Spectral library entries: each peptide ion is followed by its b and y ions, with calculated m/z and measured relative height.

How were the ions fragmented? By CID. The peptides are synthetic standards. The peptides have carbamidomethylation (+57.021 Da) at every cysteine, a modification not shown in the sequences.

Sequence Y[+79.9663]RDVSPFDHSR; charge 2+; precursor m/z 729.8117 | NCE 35
262.1510 30 y2
331.1562 30 y5++
399.2099 779 y3
400.1381 160 b2
423.1987 10 y7++
514.2368 60 y4
515.1650 220 b3
530.7104 20 b8++
599.2399 50 b9++
608.2969 20 y10++
614.2334 140 b4
642.7559 40 b10++
661.3052 10 y5
701.2654 110 b5
758.3580 230 y6
845.3900 100 y7
944.4584 200 y8
945.3866 130 b7
1059.4854 100 y9
1060.4136 999 b8
1197.4724 40 b9
1284.5045 30 b10

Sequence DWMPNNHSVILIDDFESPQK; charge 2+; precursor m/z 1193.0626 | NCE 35
372.2242 50 y3
459.2562 90 y4
588.2988 20 y5
735.3672 140 y6
745.8905 20 y13++
814.4199 10 y14++
850.3941 220 y7
871.4414 10 y15++
895.3516 70 b7
965.4211 250 y8
976.9893 999 y17++
982.3836 50 b8
1042.5095 210 y18++
1078.5051 170 y9
1081.4520 90 b9
1120.0099 20 b19++
1135.5492 500 y19++
1194.5360 20 b10
1304.6732 230 y11
1307.6201 110 b11
1403.7417 130 y12
1420.7042 160 b12
1490.7737 200 y13
1535.7311 130 b13
1627.8326 90 y14
1650.7581 100 b14
1741.8755 20 y15
1797.8265 20 b15
1855.9185 10 y16
1926.8690 90 b16
1952.9712 60 y17

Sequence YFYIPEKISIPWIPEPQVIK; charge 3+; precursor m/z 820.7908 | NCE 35
311.1390 50 b2
359.2653 10 y3
405.7396 120 y7++
462.2816 40 y8++
474.2024 100 b3
527.7841 10 b8++
555.3213 10 y9++
571.3000 20 b9++
584.3766 80 y5
587.2864 100 b4
603.8477 719 y10++
627.8421 30 b10++
660.3897 40 y11++
676.3685 20 b11++
684.3392 10 b5
703.9058 20 y12++
713.4192 30 y6
760.4478 150 y13++
769.4081 100 b12++
810.4720 999 y7
813.3818 20 b6
825.9501 20 b13++
923.5560 110 y8
937.5429 310 y16++
938.9978 80 b15++
994.0850 30 y17++
1051.5535 10 b17++
1054.5608 20 b8
1075.6166 90 y18++
1101.0878 20 b18++
1109.6354 60 y9
1141.5928 30 b9
1206.6881 150 y10
1254.6769 360 b10
1519.8883 10 y13
1537.8090 30 b12
1650.8931 40 b13

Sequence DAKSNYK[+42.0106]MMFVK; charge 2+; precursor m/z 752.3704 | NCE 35
246.1812 30 y2
315.1663 50 b3
393.2496 110 y3
402.1983 60 b4
490.7289 40 b8++
516.2413 40 b5
524.2901 120 y4
551.7748 30 y8++
556.2492 30 b9++
629.7834 40 b10++
655.3306 180 y5
659.3383 799 y10++
679.3046 110 b6
694.8569 999 y11++
825.4362 230 y6
849.4101 70 b7
980.4506 90 b8
988.4995 220 y7
1102.5424 320 y8
1111.4911 150 b9
1189.5745 999 y9
1258.5594 160 b10
1317.6694 20 y10
1357.6279 180 b11

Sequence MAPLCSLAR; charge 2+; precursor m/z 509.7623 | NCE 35
175.1190 20 y1
203.0849 20 b2
300.1376 30 b3
408.7234 999 y7++
413.2217 20 b4
444.2420 20 y8++
446.2722 20 y4
606.3028 60 y5
719.3868 100 y6
773.3685 20 b7
816.4396 120 y7

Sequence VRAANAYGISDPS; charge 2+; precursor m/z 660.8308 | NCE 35
203.1026 240 y2
256.1768 20 b2
318.1296 60 y3
327.2139 20 b3
398.2510 40 b4
402.2116 20 b8++
405.1616 80 y4
458.7536 280 b9++
502.2696 30 b10++
512.2939 50 b5
518.2457 50 y5
559.7831 140 b11++
575.2672 130 y6
583.3311 110 b6
608.3094 450 b12++
611.2966 100 y12++
738.3304 70 y7
746.3944 190 b7
803.4158 70 b8
809.3676 30 y8
916.4999 410 b9
923.4105 30 y9
1003.5320 170 b10
1065.4847 20 y11
1118.5588 999 b11

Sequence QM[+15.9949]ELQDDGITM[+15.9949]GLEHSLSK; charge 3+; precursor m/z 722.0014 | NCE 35
234.1448 22 y2
276.1013 11 b2
286.1635 22 y5++
405.1439 44 b3
407.2269 22 y7++
434.2609 143 y4
435.7376 55 y8++
509.2553 55 y9++
559.7792 143 y10++
571.3198 66 y5
616.3212 66 y11++
644.8319 285 y12++
646.2865 143 b5
700.3624 198 y6
702.3454 362 y13++
759.8589 999 y14++
761.3134 55 b6
813.4465 55 y7
823.8881 966 y15++
865.8716 132 b15++
870.4680 132 y8
876.3404 33 b7
880.4302 241 y16++
909.3876 11 b16++
933.3618 11 b8
944.9515 472 y17++
1017.5034 33 y9
1018.4692 55 y18++
1118.5510 99 y10
1147.4935 11 b10
1288.6566 44 y12

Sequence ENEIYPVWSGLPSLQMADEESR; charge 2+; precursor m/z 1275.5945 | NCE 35
520.2361 30 y4
631.7877 60 y11++
635.2631 50 y5
649.2828 70 b5
706.3002 40 y6
716.8405 10 y13++
746.3356 10 b6
837.3407 100 y7
845.4039 80 b7
853.3961 30 y15++
951.4567 170 y17++
965.3993 90 y8
1031.4833 120 b8
1032.9884 310 y18++
1078.4834 40 y9
1089.5304 30 y19++
1118.5153 80 b9
1154.0518 50 y20++
1165.5154 50 y10
1175.5367 60 b10
1211.0732 30 y21++
1262.5681 879 y11
1288.6208 120 b11
1375.6522 110 y12
1432.6737 290 y13
1472.7056 30 b13
1519.7057 480 y14
1585.7897 70 b14
1705.7850 559 y15
1713.8483 70 b15
1804.8534 30 y16
1844.8888 50 b16
1901.9062 999 y17
1915.9259 40 b17

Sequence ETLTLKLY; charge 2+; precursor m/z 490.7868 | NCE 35
182.0812 160 y1
231.0975 30 b2
295.1652 140 y2
343.7078 10 b6++
344.1816 20 b3
375.7416 70 y6++
400.2498 20 b7++
423.2602 999 y3
445.2293 30 b4
536.3442 260 y4
558.3134 20 b5
637.3920 230 y5
686.4083 30 b6
750.4760 110 y6
799.4924 70 b7

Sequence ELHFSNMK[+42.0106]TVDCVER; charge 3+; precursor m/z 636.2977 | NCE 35
282.1339 10 y4++
304.1616 100 y2
339.6474 20 y5++
380.1928 40 b3
389.1816 110 y6++
403.2299 60 y3
430.1920 40 b7++
439.7055 140 y7++
515.2448 569 b8++
524.7582 180 y8++
527.2612 30 b4
563.2606 190 y4
565.7686 340 b9++
590.2784 70 y9++
614.2933 80 b5
615.3028 440 b10++
672.8163 160 b11++
678.2875 999 y5
690.8159 10 y11++
728.3362 60 b6
752.8316 60 b12++
764.3502 20 y12++
777.3560 480 y6
802.3658 120 b13++
832.8796 20 y13++
859.3767 130 b7
866.8871 220 b14++
878.4036 759 y7
1029.4822 110 b8
1048.5092 40 y8
1130.5299 50 b9
1229.5983 10 b10